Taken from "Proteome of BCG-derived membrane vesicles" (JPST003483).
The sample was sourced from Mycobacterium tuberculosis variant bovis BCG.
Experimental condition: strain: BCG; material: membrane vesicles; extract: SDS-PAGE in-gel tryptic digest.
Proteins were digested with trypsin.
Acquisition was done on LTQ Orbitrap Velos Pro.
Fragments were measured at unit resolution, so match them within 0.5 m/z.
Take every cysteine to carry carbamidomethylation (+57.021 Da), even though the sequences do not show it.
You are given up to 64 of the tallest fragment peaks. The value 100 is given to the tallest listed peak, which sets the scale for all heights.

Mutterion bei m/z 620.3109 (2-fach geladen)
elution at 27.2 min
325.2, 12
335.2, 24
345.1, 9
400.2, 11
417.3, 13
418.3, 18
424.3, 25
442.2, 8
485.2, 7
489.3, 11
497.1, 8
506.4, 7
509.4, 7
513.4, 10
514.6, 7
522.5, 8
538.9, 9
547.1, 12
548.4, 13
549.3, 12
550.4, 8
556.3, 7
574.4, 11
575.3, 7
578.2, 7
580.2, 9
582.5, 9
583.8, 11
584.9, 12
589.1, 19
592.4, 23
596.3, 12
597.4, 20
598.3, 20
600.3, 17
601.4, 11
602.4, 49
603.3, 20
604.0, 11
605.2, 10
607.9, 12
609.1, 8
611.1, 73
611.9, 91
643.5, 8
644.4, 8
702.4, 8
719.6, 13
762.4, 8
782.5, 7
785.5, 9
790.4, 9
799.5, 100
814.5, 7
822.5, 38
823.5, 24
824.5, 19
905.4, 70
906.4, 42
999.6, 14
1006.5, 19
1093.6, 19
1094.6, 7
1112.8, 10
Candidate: FNRPQFDTSK (prob. 99%)
Modifications: none | Formula: C55H82N16O17 | Share of listed intensity explained: 34% | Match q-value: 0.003 | Protein match: Putative L-lactate dehydrogenase (lldD, P9WND5) | Neutral mass: 1238.607 Da | Peptide ends: one end was not made by the enzyme
Fragment annotation: 335.2 y3, 400.2 b3-H2O, 418.3 b3, 597.4 y5, 611.1 parent-H2O^2, 643.5 b5, 762.4 a6, 790.4 b6, 822.5 y7, 823.5 y7 iso1, 905.4 b7, 906.4 b7 iso1, 1006.5 b8, 1093.6 b9, 1094.6 b9 iso1